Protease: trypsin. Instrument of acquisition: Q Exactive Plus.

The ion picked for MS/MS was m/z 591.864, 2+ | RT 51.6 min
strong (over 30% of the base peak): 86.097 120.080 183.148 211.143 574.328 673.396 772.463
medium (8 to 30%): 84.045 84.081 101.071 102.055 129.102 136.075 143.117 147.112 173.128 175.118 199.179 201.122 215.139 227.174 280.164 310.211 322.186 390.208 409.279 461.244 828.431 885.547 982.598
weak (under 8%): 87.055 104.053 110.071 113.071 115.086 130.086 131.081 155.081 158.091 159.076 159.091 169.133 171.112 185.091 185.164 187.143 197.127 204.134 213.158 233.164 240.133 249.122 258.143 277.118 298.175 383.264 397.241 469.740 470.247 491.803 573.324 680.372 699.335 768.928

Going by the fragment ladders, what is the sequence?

Neutral mass 1181.713 Da (precursor m/z 591.864, 2+).

y ladder from the C-terminus, baseline water + proton = 19.018:
y1 175.118: +156.100 = R
y3 390.208: +215.090 = a gap that fits N + T, or Q + S (order open)
y4 461.244: +71.036 = A
y5 574.328: +113.084 = L/I
y6 673.396: +99.068 = V
y7 772.463: +99.067 = V
y8 885.547: +113.084 = L/I
y9 982.598: +97.051 = P
Taking the last y ion from MH+ leaves 200.12 = a gap that fits L/I + S, or T + V (order open)

The b ladder begins at 1.007 (a proton) and is read from the N-terminus:
b2 201.122: +200.115 = a gap that fits L/I + S, or T + V (order open)
b3 298.175: +97.053 = P

Putting the steps together: (200.115 Da)PLVVLA(215.090 Da)R. This is not a full sequence. Mass does not tell L from I, so L stands for either.

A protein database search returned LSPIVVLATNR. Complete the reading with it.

- LS: calculated 200.116, observed 200.115
- TN: calculated 215.091, observed 215.090
Whole peptide: calculated 1181.713 Da, measured 1181.713.

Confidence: 0.99
Identified fragments:
Imm-L/I	86.097
y7+	772.463
int(PI-CO)	183.148
y6+	673.396
int(PI)	211.143
y5+	574.328
y4+	461.244
int(PIV)	310.211
y1+	175.118
a2+	173.128
y8+	885.547
y9+	982.598
b2+	201.122
int(PIVV)	409.279
b3-H2O+	280.164
y3+	390.208
y9++	491.803
b3+	298.175
int(IV-CO)	185.164
int(IV)	213.158
int(SP)	185.091
y1-NH3+	158.091
int(SPIV)	397.241
int(VVLA)	383.264
Imm-N	87.055